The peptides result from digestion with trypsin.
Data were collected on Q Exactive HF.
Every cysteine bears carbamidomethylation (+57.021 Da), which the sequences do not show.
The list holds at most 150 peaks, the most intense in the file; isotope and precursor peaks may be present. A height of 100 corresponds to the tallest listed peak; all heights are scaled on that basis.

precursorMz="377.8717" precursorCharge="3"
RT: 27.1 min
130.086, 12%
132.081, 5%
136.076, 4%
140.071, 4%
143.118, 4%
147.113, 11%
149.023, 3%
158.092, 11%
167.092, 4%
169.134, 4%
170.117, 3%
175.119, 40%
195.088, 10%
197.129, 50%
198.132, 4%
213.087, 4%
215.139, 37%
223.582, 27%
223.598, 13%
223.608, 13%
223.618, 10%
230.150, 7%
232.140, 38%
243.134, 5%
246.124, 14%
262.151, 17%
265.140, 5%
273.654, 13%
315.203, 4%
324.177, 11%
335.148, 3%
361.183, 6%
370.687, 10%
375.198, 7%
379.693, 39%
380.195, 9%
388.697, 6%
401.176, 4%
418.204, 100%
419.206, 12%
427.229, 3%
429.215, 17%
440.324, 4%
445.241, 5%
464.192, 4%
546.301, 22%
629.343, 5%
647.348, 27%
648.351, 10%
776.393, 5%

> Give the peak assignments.
175.119 y(1) | 232.140 y(2) | 361.183 y(3) | 418.204 y(4) | 546.301 y(5) | 273.654 y(5)²⁺ | 647.348 y(6) | 324.177 y(6)²⁺ | 776.393 y(7) | 388.697 y(7)²⁺ | 445.241 y(8)²⁺ | 243.134 b(2) | 158.092 y(1)-NH3 | 401.176 y(4)-NH3 | 265.140 y(5)-NH3²⁺ | 629.343 y(6)-H2O | 379.693 y(7)-H2O²⁺ | 215.139 a(2) | 230.150 internal TK | 380.195 y(7)-H2O²⁺ isotope | 419.206 y(4) isotope | 648.351 y(6) isotope

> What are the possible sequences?
EILETKGEGR 0.99

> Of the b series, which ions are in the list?
b2.